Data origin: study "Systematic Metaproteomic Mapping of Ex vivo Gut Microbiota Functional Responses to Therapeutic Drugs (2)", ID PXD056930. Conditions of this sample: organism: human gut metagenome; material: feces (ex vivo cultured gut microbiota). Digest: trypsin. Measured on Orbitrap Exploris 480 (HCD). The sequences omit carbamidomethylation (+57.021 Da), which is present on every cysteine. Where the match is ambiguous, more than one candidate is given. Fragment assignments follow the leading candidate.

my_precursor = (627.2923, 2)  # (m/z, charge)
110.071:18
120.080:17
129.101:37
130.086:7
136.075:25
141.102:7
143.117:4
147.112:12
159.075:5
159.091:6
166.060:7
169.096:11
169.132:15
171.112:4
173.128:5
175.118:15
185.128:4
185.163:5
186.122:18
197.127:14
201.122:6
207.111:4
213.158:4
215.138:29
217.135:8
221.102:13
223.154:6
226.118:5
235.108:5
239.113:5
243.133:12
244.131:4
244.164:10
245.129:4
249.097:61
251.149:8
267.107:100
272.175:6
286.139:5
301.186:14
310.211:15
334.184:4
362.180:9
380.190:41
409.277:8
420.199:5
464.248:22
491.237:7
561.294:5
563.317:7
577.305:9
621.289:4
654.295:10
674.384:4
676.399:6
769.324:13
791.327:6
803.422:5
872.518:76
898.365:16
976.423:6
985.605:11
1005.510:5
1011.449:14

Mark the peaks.
* 175.118 = y1
* 420.199 = y4
* 491.237 = y5
* 654.295 = y6
* 769.324 = y7
* 898.365 = y8
* 1011.449 = y9
* 243.133 = b2
* 215.138 = a2
* 136.075 = Y immonium

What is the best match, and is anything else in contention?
{"EILEDYAGGMR": "99%"}
Further peaks fit a co-eluting peptide: EHIPVLVYGPK/2 at m/z 626.36, with y1 147.112, y2 244.164, b2 267.107, y3 301.186, b3 380.190, y4 464.248, y5 563.317, y6 676.399, y8 872.518, y9 985.605